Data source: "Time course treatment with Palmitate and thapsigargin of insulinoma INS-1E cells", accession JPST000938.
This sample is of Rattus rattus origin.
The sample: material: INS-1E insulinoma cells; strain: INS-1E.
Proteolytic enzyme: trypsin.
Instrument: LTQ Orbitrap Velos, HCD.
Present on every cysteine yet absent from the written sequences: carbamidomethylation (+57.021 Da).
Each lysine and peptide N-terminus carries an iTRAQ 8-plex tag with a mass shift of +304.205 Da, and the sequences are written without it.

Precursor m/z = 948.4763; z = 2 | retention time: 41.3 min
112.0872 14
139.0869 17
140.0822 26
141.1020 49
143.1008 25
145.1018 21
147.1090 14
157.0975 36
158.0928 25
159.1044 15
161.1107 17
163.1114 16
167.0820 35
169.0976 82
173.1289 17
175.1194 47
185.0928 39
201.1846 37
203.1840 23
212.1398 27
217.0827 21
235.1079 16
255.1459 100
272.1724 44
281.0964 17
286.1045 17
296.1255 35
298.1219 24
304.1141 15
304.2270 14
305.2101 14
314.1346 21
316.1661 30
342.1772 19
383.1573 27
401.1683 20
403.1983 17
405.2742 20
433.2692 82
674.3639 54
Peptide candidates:
* QM[+15.9949]PSESLEPAFSPR (confidence 90%)
Chemical formula: C75[13C]7H130N21[15N]O27S; Theoretical neutral mass: 1894.9402 Da; Error: -1.1 ppm; Explained intensity: 48%; Bonds covered: 4 of 13; Order taken from the database: M2-E8, P9-S12
Ions assigned: 175.1194 y1+ | 272.1724 y2+ | 674.3639 y6+ | 433.2692 b1+ | 158.0928 y1-NH3+ | 255.1459 y2-NH3+ | 342.1772 y3-NH3+ | 405.2742 a1+ | 286.1045 int(SES-H2O) | 296.1255 int(PSE-H2O) | 304.1141 int(SES) | 314.1346 int(PSE) | 316.1661 int(PAF) | 401.1683 int(PSES) | 403.1983 int(PAFS) | 112.0872 immonium R-NH3 | 305.2101 intact tag